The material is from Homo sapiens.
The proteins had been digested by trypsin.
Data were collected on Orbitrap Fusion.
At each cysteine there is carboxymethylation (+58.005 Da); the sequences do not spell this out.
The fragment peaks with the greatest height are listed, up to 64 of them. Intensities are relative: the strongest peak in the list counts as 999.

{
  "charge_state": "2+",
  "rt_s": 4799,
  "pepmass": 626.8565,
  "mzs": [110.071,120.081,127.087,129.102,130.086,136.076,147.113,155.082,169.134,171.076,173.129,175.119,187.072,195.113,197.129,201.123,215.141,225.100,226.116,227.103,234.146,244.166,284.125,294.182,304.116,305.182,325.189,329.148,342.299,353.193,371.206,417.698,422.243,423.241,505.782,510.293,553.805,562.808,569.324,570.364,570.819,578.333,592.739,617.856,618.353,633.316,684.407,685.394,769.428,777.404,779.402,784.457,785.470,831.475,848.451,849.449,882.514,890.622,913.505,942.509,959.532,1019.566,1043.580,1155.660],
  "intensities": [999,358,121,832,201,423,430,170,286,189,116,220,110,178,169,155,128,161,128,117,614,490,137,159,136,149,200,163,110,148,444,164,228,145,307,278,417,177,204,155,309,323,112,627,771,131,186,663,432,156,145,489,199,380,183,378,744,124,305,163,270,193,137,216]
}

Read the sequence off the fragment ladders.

Given a precursor m/z of 626.8565 and a charge of 2+, the neutral mass equals 1251.698 Da.

y-ion ladder, read starting at the C-terminus, from H2O plus a proton (19.018):
y1 147.113: +128.095 = K
y2 234.146: +87.033 = S
y3 371.206: +137.060 = H
y? 684.407: +313.201 = a gap, left open
y? 831.475: +147.068 = F
y? 959.532: +128.057 = Q
y? 1155.660: +196.128 = tentatively P + V, order unknown
Beyond the last y ion, up to the whole peptide (MH+): 97.05 = P

b ladder, read from the N-terminal end, beginning with a proton (1.007):
b2 195.113: +194.106 = possibly P + P
b3 294.182: +99.069 = V
b4 422.243: +128.061 = Q
b? 769.428: +347.185 = a gap, left open
b? 882.514: +113.086 = L/I
b? 1019.566: +137.052 = H
Remainder from the last b ion to MH+ minus water: 215.13 = tentatively K + S, order unknown

Given the precursor mass, the b ion at 195.113 and the y ion at 1155.660 break bonds that are 97.06 apart: P
Given the precursor mass, the b ion at 769.428 and the y ion at 684.407 break bonds that are 200.12 apart: tentatively L/I + S, or T + V, order unknown

These steps get as far as PPVQF<gap 200.12>LHSK, leaving the gaps open. Leu and Ile weigh the same, so both are written L.

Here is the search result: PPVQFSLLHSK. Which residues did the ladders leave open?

- SL: calculated 200.116, observed 200.12
Calculated mass 1251.698 Da; observed 1251.698 Da.

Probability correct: 99%
Ion assignments: y1 = 147.113, y2 = 234.146, y3 = 371.206, y6 = 684.407, y7 = 831.475, y8 = 959.532, y10 = 1155.660, y10^2 = 578.333, b2 = 195.113, b3 = 294.182, b4 = 422.243, b7 = 769.428, b8 = 882.514, b9 = 1019.566, b9^2 = 510.293, b10^2 = 553.805, y1-H2O = 129.102, y1-NH3 = 130.086, y3-H2O = 353.193, y8-NH3 = 942.509, y10-H2O^2 = 569.324, p-H2O^2 = 617.856, p-NH3^2 = 618.353, internal PV-CO = 169.134, internal SL-CO = 173.129, internal PV = 197.129, internal SL = 201.123, internal HS = 225.100, internal PVQ = 325.189, immonium H = 110.071, immonium F = 120.081